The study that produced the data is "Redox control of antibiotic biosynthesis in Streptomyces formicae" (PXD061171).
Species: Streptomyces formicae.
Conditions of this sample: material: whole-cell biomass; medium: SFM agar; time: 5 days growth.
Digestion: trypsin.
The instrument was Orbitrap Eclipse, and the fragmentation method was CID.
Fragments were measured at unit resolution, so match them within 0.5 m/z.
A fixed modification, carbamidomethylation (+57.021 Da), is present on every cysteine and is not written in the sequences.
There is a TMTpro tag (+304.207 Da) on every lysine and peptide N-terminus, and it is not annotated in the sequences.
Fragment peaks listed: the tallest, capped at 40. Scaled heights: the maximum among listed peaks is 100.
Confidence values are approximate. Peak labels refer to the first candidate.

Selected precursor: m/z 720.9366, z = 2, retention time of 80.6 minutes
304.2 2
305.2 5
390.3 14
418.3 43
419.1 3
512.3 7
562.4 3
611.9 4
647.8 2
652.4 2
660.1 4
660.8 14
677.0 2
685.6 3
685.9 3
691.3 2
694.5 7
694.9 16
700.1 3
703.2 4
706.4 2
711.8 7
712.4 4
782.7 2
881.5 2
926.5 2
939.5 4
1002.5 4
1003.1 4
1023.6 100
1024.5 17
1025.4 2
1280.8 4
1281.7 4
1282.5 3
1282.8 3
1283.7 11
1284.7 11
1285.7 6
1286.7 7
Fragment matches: 926.5 y8+, 1023.6 y9+, 512.3 y9++, 418.3 b1+, 782.7 b5+, 881.5 b6+, 390.3 a1+, 419.1 b1+ isotope, 1024.5 y9+ isotope
Peptide candidates: {"LPPVAVWQAR": "98%"}
Molecular formula: C62[13C]7H110N16[15N]2O15
Calculated mass: 1439.8574 Da
Explained intensity: 56%
Bonds covered: 4 of 9
Order taken from the database: P3-A5, W7-R10